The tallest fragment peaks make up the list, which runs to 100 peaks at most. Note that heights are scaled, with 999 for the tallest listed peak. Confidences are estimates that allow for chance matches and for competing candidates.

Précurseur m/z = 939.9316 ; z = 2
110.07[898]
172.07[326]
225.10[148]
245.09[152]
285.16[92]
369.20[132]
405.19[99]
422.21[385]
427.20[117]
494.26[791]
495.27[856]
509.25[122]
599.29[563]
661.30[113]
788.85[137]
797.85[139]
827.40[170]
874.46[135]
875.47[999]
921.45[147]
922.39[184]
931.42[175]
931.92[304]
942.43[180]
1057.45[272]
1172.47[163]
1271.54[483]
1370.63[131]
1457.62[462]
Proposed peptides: {"NGLHSVVDDDLDTEH[Carbamidomethyl]R": "fair"}
Matched peaks: 110.07 (imm. H), 599.29 (y4), 1271.54 (y10), 1457.62 (y12), 422.21 (b4), 172.07 (b2), 931.92 (prec-NH3^2+ isotope), 1057.45 (y8), 942.43 (y7), 931.42 (prec-NH3^2+), 827.40 (y6), 1172.47 (y9), 225.10 (internal-HS), 797.85 (y13^2+), 788.85 (y13-H2O^2+), 369.20 (y2), 1370.63 (y11), 509.25 (b5), 405.19 (b4-NH3), 285.16 (b3)

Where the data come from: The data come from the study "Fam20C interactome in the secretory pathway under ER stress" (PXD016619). Sample organism: Homo sapiens. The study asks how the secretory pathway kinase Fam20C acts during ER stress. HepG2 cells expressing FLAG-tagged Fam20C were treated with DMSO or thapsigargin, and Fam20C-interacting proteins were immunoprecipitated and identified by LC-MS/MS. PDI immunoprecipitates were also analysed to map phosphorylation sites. Experimental condition: strain: HepG2; material: cells; genotype: FLAG-tagged Fam20C overexpression; extract: anti-FLAG immunoprecipitation, in-gel digest. Protease for the digest: trypsin. Fragmentation was carried out by HCD, with Q Exactive as the instrument.